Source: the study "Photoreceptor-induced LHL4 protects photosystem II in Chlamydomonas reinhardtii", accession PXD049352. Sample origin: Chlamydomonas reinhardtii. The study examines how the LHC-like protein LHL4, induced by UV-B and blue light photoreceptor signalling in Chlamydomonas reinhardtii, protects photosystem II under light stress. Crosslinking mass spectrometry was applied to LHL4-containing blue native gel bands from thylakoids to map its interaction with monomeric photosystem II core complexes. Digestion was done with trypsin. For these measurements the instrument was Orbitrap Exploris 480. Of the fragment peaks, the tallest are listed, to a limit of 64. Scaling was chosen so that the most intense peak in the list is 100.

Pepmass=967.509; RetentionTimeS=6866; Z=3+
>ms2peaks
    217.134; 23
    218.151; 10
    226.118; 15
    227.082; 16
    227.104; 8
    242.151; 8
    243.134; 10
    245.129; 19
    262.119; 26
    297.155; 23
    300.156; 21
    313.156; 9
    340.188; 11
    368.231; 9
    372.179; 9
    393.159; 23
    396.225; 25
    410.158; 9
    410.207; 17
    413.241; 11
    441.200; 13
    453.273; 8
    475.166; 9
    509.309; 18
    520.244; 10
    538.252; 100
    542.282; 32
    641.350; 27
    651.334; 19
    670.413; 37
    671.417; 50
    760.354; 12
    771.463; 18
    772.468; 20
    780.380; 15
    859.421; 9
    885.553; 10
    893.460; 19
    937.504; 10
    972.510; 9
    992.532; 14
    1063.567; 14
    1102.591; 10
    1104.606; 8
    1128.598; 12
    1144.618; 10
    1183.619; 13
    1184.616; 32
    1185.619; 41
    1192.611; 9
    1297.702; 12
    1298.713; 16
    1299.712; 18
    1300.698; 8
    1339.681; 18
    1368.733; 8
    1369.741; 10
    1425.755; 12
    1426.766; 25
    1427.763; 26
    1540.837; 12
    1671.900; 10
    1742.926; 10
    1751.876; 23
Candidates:
1. AVEIEVPQAVLPDTVFEAVIELP(ox)YDK	50%
Peak identities: y4 (538.252), y5 (651.334), y6 (780.380), y7 (893.460), y8 (992.532), y9 (1063.567), y10 (1192.611), y11 (1339.681), y15 (1751.876), b3 (300.156), b4 (413.241), b5 (542.282), b6 (641.350), b9 (937.504), y4-H2O (520.244), internal PQA (297.155), internal EIE (372.179), internal VPQA (396.225), internal PQAVL (509.309)